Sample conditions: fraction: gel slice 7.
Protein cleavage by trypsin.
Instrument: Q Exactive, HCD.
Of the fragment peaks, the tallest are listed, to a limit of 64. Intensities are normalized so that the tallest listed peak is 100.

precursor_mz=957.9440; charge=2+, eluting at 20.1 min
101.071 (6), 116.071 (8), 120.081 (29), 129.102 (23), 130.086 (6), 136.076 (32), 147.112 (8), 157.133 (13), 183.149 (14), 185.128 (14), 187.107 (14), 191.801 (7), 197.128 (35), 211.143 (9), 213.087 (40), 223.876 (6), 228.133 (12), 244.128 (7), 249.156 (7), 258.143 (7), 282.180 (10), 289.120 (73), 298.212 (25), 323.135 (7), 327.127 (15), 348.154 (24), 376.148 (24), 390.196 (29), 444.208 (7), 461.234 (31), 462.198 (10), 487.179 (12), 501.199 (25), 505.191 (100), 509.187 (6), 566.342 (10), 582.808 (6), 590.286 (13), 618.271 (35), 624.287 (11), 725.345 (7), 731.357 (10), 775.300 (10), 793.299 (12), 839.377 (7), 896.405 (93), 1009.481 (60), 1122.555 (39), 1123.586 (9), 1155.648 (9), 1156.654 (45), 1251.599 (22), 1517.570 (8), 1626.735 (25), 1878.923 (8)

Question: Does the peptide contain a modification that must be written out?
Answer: Yes. Present: formylation on the N-terminus and oxidation on M2.

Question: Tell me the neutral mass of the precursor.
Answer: 1913.873 Da = 2 × (m/z − 1.00728).

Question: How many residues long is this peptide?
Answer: Residues: 16.

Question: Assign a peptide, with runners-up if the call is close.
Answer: (+27.99)-LM(+15.99)PDYEILGNTYANEK
Assignment confidence: 90%

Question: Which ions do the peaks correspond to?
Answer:
m/z 147.112: y1
m/z 390.196: y3
m/z 461.234: y4
m/z 624.287: y5
m/z 725.345: y6
m/z 839.377: y7
m/z 896.405: y8
m/z 1009.481: y9
m/z 1122.555: y10
m/z 1251.599: y11
m/z 1626.735: y14
m/z 289.120: b2
m/z 501.199: b4
m/z 793.299: b6
m/z 129.102: y1-H2O
m/z 130.086: y1-NH3
m/z 258.143: y2-H2O
m/z 444.208: y4-NH3
m/z 775.300: b6-H2O
m/z 213.087: internal PD
m/z 376.148: internal PDY
m/z 505.191: internal PDYE
m/z 618.271: internal PDYEI
m/z 731.357: internal PDYEIL
m/z 136.076: imm(Y)

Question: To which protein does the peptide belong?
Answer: Protein disulfide-isomerase 1 (pdi1, Q86IA3, Dictyostelium discoideum), residues 178 to 193.

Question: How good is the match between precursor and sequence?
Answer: Error +0.9 ppm vs. calculated m/z 957.9431.

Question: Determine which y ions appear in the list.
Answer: y1, y3, y4, y5, y6, y7, y8, y9, y10, y11 and y14.